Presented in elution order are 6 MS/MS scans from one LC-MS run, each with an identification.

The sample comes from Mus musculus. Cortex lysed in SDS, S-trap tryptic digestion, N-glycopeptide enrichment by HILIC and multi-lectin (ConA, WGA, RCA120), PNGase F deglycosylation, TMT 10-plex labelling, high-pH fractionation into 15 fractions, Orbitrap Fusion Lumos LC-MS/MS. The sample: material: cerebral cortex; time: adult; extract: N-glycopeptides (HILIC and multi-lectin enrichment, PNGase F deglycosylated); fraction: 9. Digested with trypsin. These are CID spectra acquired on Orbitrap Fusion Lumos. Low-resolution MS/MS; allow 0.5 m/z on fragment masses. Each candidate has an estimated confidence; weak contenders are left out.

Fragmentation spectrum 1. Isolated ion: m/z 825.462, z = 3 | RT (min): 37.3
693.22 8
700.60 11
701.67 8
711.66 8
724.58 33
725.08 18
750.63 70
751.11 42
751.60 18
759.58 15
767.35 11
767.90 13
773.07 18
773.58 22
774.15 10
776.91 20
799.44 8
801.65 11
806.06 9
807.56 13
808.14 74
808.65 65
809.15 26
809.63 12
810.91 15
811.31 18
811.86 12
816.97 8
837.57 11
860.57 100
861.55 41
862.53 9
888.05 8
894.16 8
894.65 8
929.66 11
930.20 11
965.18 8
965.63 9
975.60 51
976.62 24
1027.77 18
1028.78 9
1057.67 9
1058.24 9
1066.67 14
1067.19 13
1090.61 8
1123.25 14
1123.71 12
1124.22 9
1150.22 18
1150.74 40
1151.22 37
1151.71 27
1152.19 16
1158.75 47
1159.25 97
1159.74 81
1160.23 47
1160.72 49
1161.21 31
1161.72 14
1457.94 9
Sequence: (+229.16)-IK(+229.16)TPEK(+229.16)N(+0.98)DTAAAGQGER - 98%
Calculated monoisotopic mass: 2473.3745 Da
Fragment ions:
693.22 8 b6 2+
700.60 11 b2
701.67 8 n/a
711.66 8 y16 3+
724.58 33 y12 2+
725.08 18 n/a
750.63 70 b7 2+
751.11 42 n/a
751.60 18 n/a
759.58 15 y8
767.35 11 n/a
767.90 13 n/a
773.07 18 n/a
773.58 22 a3
774.15 10 n/a
776.91 20 n/a
799.44 8 n/a
801.65 11 b3
806.06 9 n/a
807.56 13 n/a
808.14 74 b8 2+
808.65 65 n/a
809.15 26 n/a
809.63 12 n/a
810.91 15 n/a
811.31 18 n/a
811.86 12 n/a
816.97 8 n/a
837.57 11 y14 2+
860.57 100 y9
861.55 41 y9 iso1
862.53 9 n/a
888.05 8 y15 2+
894.16 8 b10 2+
894.65 8 n/a
929.66 11 b11 2+
930.20 11 n/a
965.18 8 b12 2+
965.63 9 n/a
975.60 51 y10
976.62 24 y10 iso1
1027.77 18 b5
1028.78 9 b5 iso1
1057.67 9 b14 2+ or y16-H2O 2+
1058.24 9 n/a
1066.67 14 y16 2+
1067.19 13 n/a
1090.61 8 y11
1123.25 14 n/a
1123.71 12 n/a
1124.22 9 n/a
1150.22 18 n/a
1150.74 40 b16 2+
1151.22 37 n/a
1151.71 27 n/a
1152.19 16 n/a
1158.75 47 n/a
1159.25 97 n/a
1159.74 81 n/a
1160.23 47 n/a
1160.72 49 n/a
1161.21 31 n/a
1161.72 14 n/a
1457.94 9 n/a

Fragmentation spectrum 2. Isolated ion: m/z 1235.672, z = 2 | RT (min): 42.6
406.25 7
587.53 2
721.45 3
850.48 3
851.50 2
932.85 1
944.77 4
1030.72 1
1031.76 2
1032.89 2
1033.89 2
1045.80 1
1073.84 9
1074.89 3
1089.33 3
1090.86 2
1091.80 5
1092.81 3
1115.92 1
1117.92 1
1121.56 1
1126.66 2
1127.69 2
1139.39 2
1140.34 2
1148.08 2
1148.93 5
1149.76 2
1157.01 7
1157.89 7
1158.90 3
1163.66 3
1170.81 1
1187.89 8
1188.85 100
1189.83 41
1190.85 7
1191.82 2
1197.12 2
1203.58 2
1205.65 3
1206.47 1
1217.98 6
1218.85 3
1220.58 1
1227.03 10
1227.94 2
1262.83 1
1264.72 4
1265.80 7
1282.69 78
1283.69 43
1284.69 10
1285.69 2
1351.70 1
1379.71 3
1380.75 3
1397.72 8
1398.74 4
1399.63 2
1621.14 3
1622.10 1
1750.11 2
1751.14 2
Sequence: (+229.16)-K(+229.16)K(+229.16)EN(+0.98)GVFEEISN(+0.98)SSGR - 99%
Calculated monoisotopic mass: 2469.3320 Da
Fragment ions:
406.25 7 y4
587.53 2 b1
721.45 3 y7
850.48 3 y8
851.50 2 y8 iso1
932.85 1 n/a
944.77 4 b2
1030.72 1 n/a
1031.76 2 n/a
1032.89 2 n/a
1033.89 2 n/a
1045.80 1 a3
1073.84 9 b3
1074.89 3 b3 iso1
1089.33 3 n/a
1090.86 2 n/a
1091.80 5 n/a
1092.81 3 n/a
1115.92 1 n/a
1117.92 1 n/a
1121.56 1 n/a
1126.66 2 n/a
1127.69 2 n/a
1139.39 2 n/a
1140.34 2 n/a
1148.08 2 n/a
1148.93 5 n/a
1149.76 2 n/a
1157.01 7 n/a
1157.89 7 n/a
1158.90 3 n/a
1163.66 3 n/a
1170.81 1 b4-H2O
1187.89 8 n/a
1188.85 100 b4
1189.83 41 b4 iso1
1190.85 7 n/a
1191.82 2 n/a
1197.12 2 n/a
1203.58 2 n/a
1205.65 3 n/a
1206.47 1 n/a
1217.98 6 a5
1218.85 3 n/a
1220.58 1 n/a
1227.03 10 precursor-H2O 2+
1227.94 2 n/a
1262.83 1 n/a
1264.72 4 y12-H2O
1265.80 7 n/a
1282.69 78 y12
1283.69 43 y12 iso1
1284.69 10 n/a
1285.69 2 n/a
1351.70 1 n/a
1379.71 3 y13-H2O
1380.75 3 n/a
1397.72 8 y13
1398.74 4 y13 iso1
1399.63 2 n/a
1621.14 3 b8
1622.10 1 b8 iso1
1750.11 2 b9
1751.14 2 b9 iso1

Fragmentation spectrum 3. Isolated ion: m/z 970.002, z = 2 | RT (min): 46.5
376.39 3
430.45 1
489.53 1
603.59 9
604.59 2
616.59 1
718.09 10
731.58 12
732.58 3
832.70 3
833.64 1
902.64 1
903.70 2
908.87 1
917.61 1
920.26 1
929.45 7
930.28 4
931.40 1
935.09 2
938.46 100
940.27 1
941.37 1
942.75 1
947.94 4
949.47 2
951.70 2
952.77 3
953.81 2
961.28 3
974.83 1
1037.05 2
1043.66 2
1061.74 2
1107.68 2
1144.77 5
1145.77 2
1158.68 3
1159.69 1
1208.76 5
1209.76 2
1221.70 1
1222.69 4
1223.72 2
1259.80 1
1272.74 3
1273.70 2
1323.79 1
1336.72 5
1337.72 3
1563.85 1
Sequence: (+229.16)-SLWN(+0.98)M(+15.99)SAANN(+0.98)NIK(+229.16) - 85%; else (+229.16)-SLWN(+0.98)M(+15.99)SAAN(+0.98)NNIK(+229.16) - 10%
Positional isomers that this scan does not fully resolve.
Calculated monoisotopic mass: 1937.9923 Da
Fragment ions (top candidate):
376.39 3 y1
430.45 1 b2
489.53 1 y2
603.59 9 y3
604.59 2 y3 iso1
616.59 1 n/a
718.09 10 n/a
731.58 12 b4
732.58 3 b4 iso1
832.70 3 y5
833.64 1 y5 iso1
902.64 1 n/a
903.70 2 y6
908.87 1 n/a
917.61 1 n/a
920.26 1 n/a
929.45 7 n/a
930.28 4 n/a
931.40 1 n/a
935.09 2 n/a
938.46 100 n/a
940.27 1 n/a
941.37 1 n/a
942.75 1 n/a
947.94 4 n/a
949.47 2 n/a
951.70 2 n/a
952.77 3 n/a
953.81 2 n/a
961.28 3 precursor-H2O 2+
974.83 1 n/a
1037.05 2 n/a
1043.66 2 n/a
1061.74 2 n/a
1107.68 2 b8
1144.77 5 n/a
1145.77 2 n/a
1158.68 3 n/a
1159.69 1 n/a
1208.76 5 y9
1209.76 2 y9 iso1
1221.70 1 b9
1222.69 4 n/a
1223.72 2 n/a
1259.80 1 n/a
1272.74 3 n/a
1273.70 2 n/a
1323.79 1 n/a
1336.72 5 b10
1337.72 3 b10 iso1
1563.85 1 b12

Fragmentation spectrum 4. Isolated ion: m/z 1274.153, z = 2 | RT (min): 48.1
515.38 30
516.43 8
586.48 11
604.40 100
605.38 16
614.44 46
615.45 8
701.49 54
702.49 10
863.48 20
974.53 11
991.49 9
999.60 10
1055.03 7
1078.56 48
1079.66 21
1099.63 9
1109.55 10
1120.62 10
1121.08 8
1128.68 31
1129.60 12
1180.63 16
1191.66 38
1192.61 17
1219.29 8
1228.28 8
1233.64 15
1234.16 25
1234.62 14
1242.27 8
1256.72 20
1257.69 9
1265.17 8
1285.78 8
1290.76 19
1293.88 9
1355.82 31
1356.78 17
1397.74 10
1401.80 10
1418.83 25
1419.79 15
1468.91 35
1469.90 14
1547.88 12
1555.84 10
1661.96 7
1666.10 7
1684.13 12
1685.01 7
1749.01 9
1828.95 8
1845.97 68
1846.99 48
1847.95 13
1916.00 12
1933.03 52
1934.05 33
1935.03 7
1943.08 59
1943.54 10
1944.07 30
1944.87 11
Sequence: (+229.16)-VWVSPSNEQVLSQGSN(+0.98)GSVSVR at M+1 - 90%
Calculated monoisotopic mass: 2545.2975 Da
Fragment ions:
515.38 30 b2
516.43 8 b2 iso1
586.48 11 a3
604.40 100 y6
605.38 16 y6 iso1
614.44 46 b3
615.45 8 b3 iso1
701.49 54 b4
702.49 10 b4 iso1
863.48 20 y9
974.53 11 y10-NH3
991.49 9 y10
999.60 10 b7
1055.03 7 n/a
1078.56 48 y11
1079.66 21 y11 iso1
1099.63 9 n/a
1109.55 10 y21 2+
1120.62 10 n/a
1121.08 8 n/a
1128.68 31 b8
1129.60 12 b8 iso1
1180.63 16 n/a
1191.66 38 y12
1192.61 17 y12 iso1
1219.29 8 n/a
1228.28 8 n/a
1233.64 15 n/a
1234.16 25 n/a
1234.62 14 n/a
1242.27 8 n/a
1256.72 20 b9
1257.69 9 b9 iso1
1265.17 8 n/a
1285.78 8 n/a
1290.76 19 y13
1293.88 9 n/a
1355.82 31 b10
1356.78 17 b10 iso1
1397.74 10 n/a
1401.80 10 y14-NH3
1418.83 25 y14
1419.79 15 y14 iso1
1468.91 35 b11
1469.90 14 b11 iso1
1547.88 12 y15
1555.84 10 b12
1661.96 7 y16
1666.10 7 b13-H2O
1684.13 12 n/a
1685.01 7 n/a
1749.01 9 y17
1828.95 8 y18-NH3
1845.97 68 y18
1846.99 48 y18 iso1
1847.95 13 n/a
1916.00 12 y19-NH3
1933.03 52 y19
1934.05 33 y19 iso1
1935.03 7 n/a
1943.08 59 b16
1943.54 10 n/a
1944.07 30 n/a
1944.87 11 n/a

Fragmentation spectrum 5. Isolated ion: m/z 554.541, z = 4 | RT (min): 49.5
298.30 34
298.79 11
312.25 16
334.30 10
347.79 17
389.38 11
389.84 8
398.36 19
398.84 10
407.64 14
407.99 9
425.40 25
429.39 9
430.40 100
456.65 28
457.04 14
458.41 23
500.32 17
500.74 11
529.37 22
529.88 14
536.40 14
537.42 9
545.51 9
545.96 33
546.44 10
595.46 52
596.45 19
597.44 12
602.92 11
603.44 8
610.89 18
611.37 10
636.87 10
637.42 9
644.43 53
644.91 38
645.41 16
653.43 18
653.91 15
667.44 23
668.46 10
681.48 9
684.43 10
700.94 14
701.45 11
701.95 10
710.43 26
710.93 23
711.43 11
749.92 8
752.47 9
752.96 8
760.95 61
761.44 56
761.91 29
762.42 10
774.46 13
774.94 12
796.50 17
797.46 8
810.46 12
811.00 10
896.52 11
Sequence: (+229.16)-VEHVTFN(+0.98)FTLENQIHR at M+1 - 90%
Calculated monoisotopic mass: 2213.1432 Da
Fragment ions:
298.30 34 b3 2+
298.79 11 n/a
312.25 16 y2
334.30 10 n/a
347.79 17 b4 2+
389.38 11 n/a
389.84 8 n/a
398.36 19 b5 2+
398.84 10 n/a
407.64 14 n/a
407.99 9 n/a
425.40 25 y3
429.39 9 n/a
430.40 100 a2
456.65 28 n/a
457.04 14 n/a
458.41 23 b2
500.32 17 n/a
500.74 11 n/a
529.37 22 b7 2+
529.88 14 n/a
536.40 14 y4-NH3
537.42 9 n/a
545.51 9 n/a
545.96 33 n/a
546.44 10 n/a
595.46 52 b3
596.45 19 b3 iso1
597.44 12 n/a
602.92 11 b8 2+
603.44 8 n/a
610.89 18 n/a
611.37 10 n/a
636.87 10 y10 2+
637.42 9 n/a
644.43 53 b9-H2O 2+
644.91 38 n/a
645.41 16 n/a
653.43 18 b9 2+
653.91 15 n/a
667.44 23 y5
668.46 10 y5 iso1
681.48 9 n/a
684.43 10 n/a
700.94 14 n/a
701.45 11 n/a
701.95 10 n/a
710.43 26 n/a
710.93 23 n/a
711.43 11 n/a
749.92 8 n/a
752.47 9 n/a
752.96 8 n/a
760.95 61 y12 2+
761.44 56 n/a
761.91 29 n/a
762.42 10 n/a
774.46 13 b11 2+
774.94 12 n/a
796.50 17 y6
797.46 8 y6 iso1
810.46 12 y13 2+
811.00 10 n/a
896.52 11 n/a

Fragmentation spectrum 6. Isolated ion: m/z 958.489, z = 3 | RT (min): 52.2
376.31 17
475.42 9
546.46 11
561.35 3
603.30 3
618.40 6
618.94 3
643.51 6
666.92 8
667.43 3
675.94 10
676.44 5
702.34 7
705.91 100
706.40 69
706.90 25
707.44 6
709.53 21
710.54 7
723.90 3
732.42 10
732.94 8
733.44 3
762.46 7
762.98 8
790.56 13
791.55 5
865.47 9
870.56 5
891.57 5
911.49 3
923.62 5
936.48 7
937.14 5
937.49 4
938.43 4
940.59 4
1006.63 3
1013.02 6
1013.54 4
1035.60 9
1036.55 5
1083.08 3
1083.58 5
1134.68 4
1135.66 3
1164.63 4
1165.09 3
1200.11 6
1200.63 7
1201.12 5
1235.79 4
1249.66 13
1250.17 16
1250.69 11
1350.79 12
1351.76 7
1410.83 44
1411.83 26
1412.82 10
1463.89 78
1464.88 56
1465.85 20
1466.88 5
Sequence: (+229.16)-ATQLFTN(+0.98)QTDIPNM(+15.99)EDVYAVK(+229.16) - 85%; else (+229.16)-ATQLFTNQ(+0.98)TDIPNM(+15.99)EDVYAVK(+229.16) - 15%
Positional isomers that this scan does not fully resolve.
Calculated monoisotopic mass: 2872.4570 Da
Fragment ions (top candidate):
376.31 17 y1
475.42 9 y2
546.46 11 y3
561.35 3 n/a
603.30 3 n/a
618.40 6 n/a
618.94 3 n/a
643.51 6 b4
666.92 8 b10-H2O 2+
667.43 3 n/a
675.94 10 b10 2+
676.44 5 n/a
702.34 7 n/a
705.91 100 y10 2+
706.40 69 n/a
706.90 25 n/a
707.44 6 n/a
709.53 21 y4
710.54 7 y4 iso1
723.90 3 n/a
732.42 10 b11 2+
732.94 8 n/a
733.44 3 n/a
762.46 7 n/a
762.98 8 n/a
790.56 13 b5
791.55 5 n/a
865.47 9 n/a
870.56 5 y13 2+
891.57 5 b6
911.49 3 b14 2+
923.62 5 y6
936.48 7 n/a
937.14 5 n/a
937.49 4 n/a
938.43 4 n/a
940.59 4 n/a
1006.63 3 b7
1013.02 6 n/a
1013.54 4 n/a
1035.60 9 y7-NH3
1036.55 5 y7-NH3 iso1
1083.08 3 b17 2+
1083.58 5 n/a
1134.68 4 b8
1135.66 3 b8 iso1
1164.63 4 b18 2+
1165.09 3 n/a
1200.11 6 b19 2+
1200.63 7 n/a
1201.12 5 n/a
1235.79 4 b9
1249.66 13 b20 2+
1250.17 16 n/a
1250.69 11 n/a
1350.79 12 b10
1351.76 7 b10 iso1
1410.83 44 y10
1411.83 26 y10 iso1
1412.82 10 n/a
1463.89 78 b11
1464.88 56 b11 iso1
1465.85 20 n/a
1466.88 5 n/a